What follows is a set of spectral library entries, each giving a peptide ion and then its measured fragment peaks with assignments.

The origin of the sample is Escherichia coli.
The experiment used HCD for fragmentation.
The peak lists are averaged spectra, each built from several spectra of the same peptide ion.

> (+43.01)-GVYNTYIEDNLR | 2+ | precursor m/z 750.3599
101.071 35
104.053 29
110.072 46
120.081 64
129.102 135
136.076 999 immonium Y
143.118 55
147.113 63
157.098 70
158.093 29 y1-NH3
159.092 58
169.097 63
169.134 47
171.113 57
172.108 100 a2
175.119 228 y1
185.165 37
187.144 107
197.129 32
199.181 155
200.103 441 b2
200.139 52 internal-NL-CO
201.124 93
213.160 32
215.139 56 internal-IE-CO
216.098 141 internal-NT
217.137 35
226.118 33
227.175 67
228.134 42 internal-NL
229.118 86
230.077 41 internal-DN
233.092 45
235.108 64
235.144 43
243.134 31 internal-IE
244.166 68
247.108 35
250.119 33 internal-YN-CO
261.087 35
263.103 46
270.181 31
272.124 145
272.172 74
273.083 64
278.114 228 internal-YN
286.140 77
288.203 51 y2
302.566 95
304.165 39
326.171 37
333.156 38
334.139 33
335.171 51 a3
341.218 30
344.156 30
357.213 64
361.150 122 internal-YNT-H2O
362.134 41
363.166 123 b3
372.152 49
379.161 109 internal-YNT
385.210 41
402.246 263 y3
440.260 81
497.203 32
503.254 40 y8-H2O^2+
517.273 188 y4
523.288 36
537.764 32
560.242 160 b5-H2O
560.771 33 y9-NH3^2+
575.318 103
578.257 95 b5
625.343 134
628.304 29 y5-H2O
646.314 433 y5
700.289 63
706.408 50
732.396 36
759.399 636 y6
872.524 29
900.428 44
901.429 46
922.462 541 y7
948.453 33
968.509 42
1005.500 55 y8-H2O
1013.510 43
1014.534 66
1015.521 63
1023.509 428 y8
1113.583 47
1119.541 138 y9-H2O
1120.528 215 y9-NH3
1137.552 418 y9
1274.602 40
1282.604 43 y10-H2O
1283.590 103 y10-NH3
1300.613 142 y10
Match confidence: confident, 99%